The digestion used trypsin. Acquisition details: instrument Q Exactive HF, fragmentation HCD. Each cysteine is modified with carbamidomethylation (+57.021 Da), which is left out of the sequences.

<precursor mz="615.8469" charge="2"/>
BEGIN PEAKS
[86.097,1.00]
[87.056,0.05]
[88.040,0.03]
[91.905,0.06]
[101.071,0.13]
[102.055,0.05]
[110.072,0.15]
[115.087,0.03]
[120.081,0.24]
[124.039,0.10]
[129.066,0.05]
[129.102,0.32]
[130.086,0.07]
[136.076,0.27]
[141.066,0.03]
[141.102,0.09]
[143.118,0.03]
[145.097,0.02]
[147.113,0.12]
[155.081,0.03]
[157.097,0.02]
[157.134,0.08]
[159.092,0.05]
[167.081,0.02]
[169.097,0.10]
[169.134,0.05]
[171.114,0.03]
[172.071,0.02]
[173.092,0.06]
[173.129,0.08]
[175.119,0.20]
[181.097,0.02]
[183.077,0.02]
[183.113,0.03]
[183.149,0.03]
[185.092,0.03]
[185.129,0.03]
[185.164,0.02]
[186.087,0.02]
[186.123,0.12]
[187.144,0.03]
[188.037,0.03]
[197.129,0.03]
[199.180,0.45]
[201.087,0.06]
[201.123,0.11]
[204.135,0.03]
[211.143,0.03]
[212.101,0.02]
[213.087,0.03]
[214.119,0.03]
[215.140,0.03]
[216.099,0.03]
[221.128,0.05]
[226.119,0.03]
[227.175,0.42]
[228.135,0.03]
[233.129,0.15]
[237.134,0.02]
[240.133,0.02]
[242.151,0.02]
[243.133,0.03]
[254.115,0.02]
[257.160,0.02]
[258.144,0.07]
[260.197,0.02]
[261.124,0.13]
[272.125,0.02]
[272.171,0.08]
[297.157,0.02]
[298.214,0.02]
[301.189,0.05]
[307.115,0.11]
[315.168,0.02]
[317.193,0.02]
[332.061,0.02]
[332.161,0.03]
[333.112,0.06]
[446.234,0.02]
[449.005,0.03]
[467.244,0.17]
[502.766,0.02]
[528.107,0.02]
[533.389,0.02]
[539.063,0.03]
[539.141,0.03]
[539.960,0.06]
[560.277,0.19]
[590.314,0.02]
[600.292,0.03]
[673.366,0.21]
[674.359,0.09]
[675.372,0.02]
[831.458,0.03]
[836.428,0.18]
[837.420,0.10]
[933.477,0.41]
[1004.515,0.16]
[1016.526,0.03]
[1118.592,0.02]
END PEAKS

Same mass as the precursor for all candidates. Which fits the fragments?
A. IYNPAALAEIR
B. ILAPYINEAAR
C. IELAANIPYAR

Candidate B.

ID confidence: confident
Annotated peaks: immonium L/I = 86.097, immonium N = 87.056, immonium E = 102.055, immonium Y = 136.076, int(AP-CO) = 141.102, int(LA-CO) = 157.134, int(AP) = 169.097, int(EA-CO) = 173.092, y1 = 175.119, int(EA-H2O) = 183.077, int(LA) = 185.129, a2 = 199.180, int(EA) = 201.087, b2 = 227.175, int(IN) = 228.135, int(PY-CO) = 233.129, int(PY) = 261.124, y5-NH3++ = 272.125, b3 = 298.214, y3 = 317.193, int(APY) = 332.161, y4 = 446.234, y8++ = 467.244, y9++ = 502.766, y5 = 560.277, y6 = 673.366, y7 = 836.428, y8 = 933.477, y9 = 1004.515